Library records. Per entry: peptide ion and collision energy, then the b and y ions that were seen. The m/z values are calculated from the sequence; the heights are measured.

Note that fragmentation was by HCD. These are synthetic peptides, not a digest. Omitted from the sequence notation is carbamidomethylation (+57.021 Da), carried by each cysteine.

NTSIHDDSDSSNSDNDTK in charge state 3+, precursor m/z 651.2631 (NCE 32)
(147.113 183) [y1+] / (216.098 443) [b2+] / (248.160 772) [y2+] / (303.130 72) [b3+] / (363.187 196) [y3+] / (397.170 82) [y7++] /
(477.230 506) [y4+] / (484.202 201) [y9++] / (553.273 78) [b5+] / (592.257 454) [y5+] / (679.289 999) [y6+] / (768.788 253) [y14++] /
(783.327 64) [b7+] / (793.332 774) [y7+] / (868.846 189) [y16++] / (870.359 75) [b8+] / (880.364 356) [y8+] / (967.396 373) [y9+] /
(985.386 332) [b9+] / (1072.418 200) [b10+] / (1082.423 64) [y10+] / (1169.455 63) [y11+] / (1399.509 105) [y13+]

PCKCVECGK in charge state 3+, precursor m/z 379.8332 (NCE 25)
(147.113 144) [y1+] / (204.134 128) [y2+] / (258.091 83) [b2+] / (273.612 59) [b4++] / (323.146 61) [b5++] / (364.165 260) [y3+] /
(386.186 44) [b3+] / (387.667 57) [b6++] / (440.704 189) [y7++] / (493.208 348) [y4+] / (496.193 36) [b8++] / (520.720 999) [y8++] /
(592.276 133) [y5+] / (752.307 215) [y6+] / (774.327 35) [b6+]

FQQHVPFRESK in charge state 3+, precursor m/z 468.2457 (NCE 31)
(147.113 58) [y1+] / (234.145 78) [y2+] / (271.130 35) [b4++] / (276.134 157) [b2+] / (320.664 13) [b5++] / (382.208 330) [y6++] /
(404.193 44) [b3+] / (431.743 36) [y7++] / (500.272 102) [y8++] / (519.289 11) [y4+] / (520.775 9) [b8++] / (541.252 207) [b4+] /
(564.301 110) [y9++] / (585.296 36) [b9++] / (628.331 75) [y10++] / (640.320 46) [b5+] / (666.357 51) [y5+] / (763.410 999) [y6+] /
(862.478 138) [y7+] / (999.537 36) [y8+]